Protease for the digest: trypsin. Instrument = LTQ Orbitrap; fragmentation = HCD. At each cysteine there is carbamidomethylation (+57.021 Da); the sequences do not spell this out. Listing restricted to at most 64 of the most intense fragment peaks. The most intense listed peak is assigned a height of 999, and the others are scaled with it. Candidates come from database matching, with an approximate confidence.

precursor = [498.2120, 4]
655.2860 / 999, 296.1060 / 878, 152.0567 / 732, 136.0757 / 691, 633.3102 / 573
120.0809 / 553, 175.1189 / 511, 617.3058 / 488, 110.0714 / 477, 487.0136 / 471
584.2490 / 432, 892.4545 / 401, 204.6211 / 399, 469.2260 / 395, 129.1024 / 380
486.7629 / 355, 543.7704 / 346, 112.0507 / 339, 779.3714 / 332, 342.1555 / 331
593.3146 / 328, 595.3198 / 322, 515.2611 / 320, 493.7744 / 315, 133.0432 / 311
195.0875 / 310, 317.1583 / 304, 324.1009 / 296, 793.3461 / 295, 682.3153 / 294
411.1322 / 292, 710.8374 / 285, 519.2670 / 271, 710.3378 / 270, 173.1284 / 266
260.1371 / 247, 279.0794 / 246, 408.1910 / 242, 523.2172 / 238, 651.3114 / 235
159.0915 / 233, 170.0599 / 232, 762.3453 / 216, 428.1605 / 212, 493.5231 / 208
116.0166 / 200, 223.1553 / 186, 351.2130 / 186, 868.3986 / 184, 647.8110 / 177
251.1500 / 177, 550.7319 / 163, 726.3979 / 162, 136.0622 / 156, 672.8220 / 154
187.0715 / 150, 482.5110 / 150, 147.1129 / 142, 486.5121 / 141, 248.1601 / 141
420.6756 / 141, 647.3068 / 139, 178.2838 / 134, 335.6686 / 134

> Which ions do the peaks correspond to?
{"a(2)": 296.11, "immonium Y": 136.08, "immonium F": 120.08, "y(10)(2+)": 617.31, "immonium H": 110.07, "y(7)": 892.45, "y(1)-H2O": 129.10, "y(9)(2+)": 543.77, "y(6)": 779.37, "internal-FGH": 342.16, "y(8)(2+)": 515.26, "a(1)": 133.04, "y(5)-H2O(2+)": 317.16, "b(2)": 324.10, "b(3)": 411.13, "y(12)(2+) 13C": 710.84, "y(12)(2+)": 710.34, "y(3)": 408.19, "y(4)": 523.22, "y(5)": 651.31, "y(6)-NH3": 762.35, "y(11)-H2O(2+)": 672.82, "y(1)": 147.11, "y(2)": 248.16}

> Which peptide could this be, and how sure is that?
CYSCGEFGHIQKDCTK [0.99]

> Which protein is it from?
CCHC-type zinc finger nucleic acid binding protein (Cnbp, P53996), residues 120 to 135.

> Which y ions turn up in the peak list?
y1, y2, y3, y4, y5, y6, y7, y8, y9, y10 and y12.

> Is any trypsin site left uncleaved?
No cut occurred after K12, so the count is 1.

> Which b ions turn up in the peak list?
b2 and b3.